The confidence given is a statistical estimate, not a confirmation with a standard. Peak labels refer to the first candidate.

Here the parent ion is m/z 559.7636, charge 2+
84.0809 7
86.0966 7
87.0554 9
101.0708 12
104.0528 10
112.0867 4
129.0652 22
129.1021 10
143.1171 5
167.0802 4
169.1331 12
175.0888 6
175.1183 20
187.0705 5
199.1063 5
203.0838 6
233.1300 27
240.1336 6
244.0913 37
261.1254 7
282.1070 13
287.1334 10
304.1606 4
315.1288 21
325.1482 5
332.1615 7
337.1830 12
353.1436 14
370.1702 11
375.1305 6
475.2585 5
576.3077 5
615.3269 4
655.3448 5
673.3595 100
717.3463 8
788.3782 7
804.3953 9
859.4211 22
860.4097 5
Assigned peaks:
mz,ion
87.0554,immonium N
101.0708,a2+
104.0528,immonium M
112.0867,immonium R-NH3
129.0652,b2+
175.0888,internal AM-CO
175.1183,y1+
187.0705,internal AD
199.1063,internal PT
203.0838,internal AM
244.0913,b3+
287.1334,a4+
315.1288,b4+
337.1830,y6++
475.2585,y4+
576.3077,y5+
655.3448,y6-H2O+
673.3595,y6+
804.3953,y7+
First choice: GADAMPTVSNR (near certain, 99%)
Chemical formula: C44H75N15O17S | Error: -5.3 ppm | Explained intensity: 61% | Cleavages seen: 7 of 10 | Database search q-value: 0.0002 | From protein: Organic solvent tolerance-like N-terminal domain-containing protein (NITMOv2_1236, A0A0K2G9X0) | Residues: 105-115 | Organism: Nitrospira moscoviensis | Neutral mass: 1117.513 Da

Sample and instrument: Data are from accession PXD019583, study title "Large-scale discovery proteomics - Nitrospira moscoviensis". Organism: Nitrospira moscoviensis. Peptides were produced with trypsin as the protease. For these measurements the instrument was Q Exactive.